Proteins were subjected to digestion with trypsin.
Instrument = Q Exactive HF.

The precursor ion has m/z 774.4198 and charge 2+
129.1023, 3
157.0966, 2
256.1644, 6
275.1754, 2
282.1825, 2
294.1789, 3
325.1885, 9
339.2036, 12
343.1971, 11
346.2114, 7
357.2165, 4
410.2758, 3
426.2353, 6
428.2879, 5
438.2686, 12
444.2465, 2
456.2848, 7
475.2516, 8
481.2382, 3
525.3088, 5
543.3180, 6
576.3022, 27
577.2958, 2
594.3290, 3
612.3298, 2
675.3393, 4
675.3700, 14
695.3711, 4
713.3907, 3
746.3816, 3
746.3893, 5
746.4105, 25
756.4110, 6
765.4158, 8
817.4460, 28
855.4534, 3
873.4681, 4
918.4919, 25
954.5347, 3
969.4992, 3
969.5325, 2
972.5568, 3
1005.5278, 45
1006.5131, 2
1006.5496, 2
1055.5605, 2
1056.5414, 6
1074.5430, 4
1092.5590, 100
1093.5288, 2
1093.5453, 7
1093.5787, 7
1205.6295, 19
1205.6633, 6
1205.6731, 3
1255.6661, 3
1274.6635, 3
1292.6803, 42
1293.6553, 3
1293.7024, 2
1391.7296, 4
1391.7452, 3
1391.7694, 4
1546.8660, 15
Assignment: GVVSLSSTAAVTEAQK 0.99
PTMs: none; Elemental formula: C65H114N18O25; Calculated monoisotopic mass: 1546.8203 Da; Precursor mass error: +3.1 ppm; Explained intensity: 78%; Backbone bonds with an ion: 13 of 15; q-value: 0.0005; Order not shown by the fragments: G1-V2, Q15-K16
Annotation: {"129.1023": "a2+", "157.0966": "b2+", "256.1644": "b3+", "275.1754": "y2+", "325.1885": "b4-H2O+", "343.1971": "b4+", "346.2114": "y3+", "428.2879": "a5+", "438.2686": "b5-H2O+", "456.2848": "b5+", "475.2516": "y4+", "525.3088": "b6-H2O+", "543.3180": "b6+", "576.3022": "y5+", "594.3290": "y12-H2O++", "612.3298": "b7-H2O+", "675.3700": "y6+", "713.3907": "b8-H2O+", "746.4105": "y7+", "765.4158": "parent-H2O++", "817.4460": "y8+", "855.4534": "b10-H2O+", "873.4681": "b10+", "918.4919": "y9+", "954.5347": "b11-H2O+", "972.5568": "b11+", "1005.5278": "y10+", "1055.5605": "b12-H2O+", "1074.5430": "y11-H2O+", "1092.5590": "y11+", "1205.6295": "y12+", "1255.6661": "b14-H2O+", "1274.6635": "y13-H2O+", "1292.6803": "y13+", "1391.7452": "y14+"}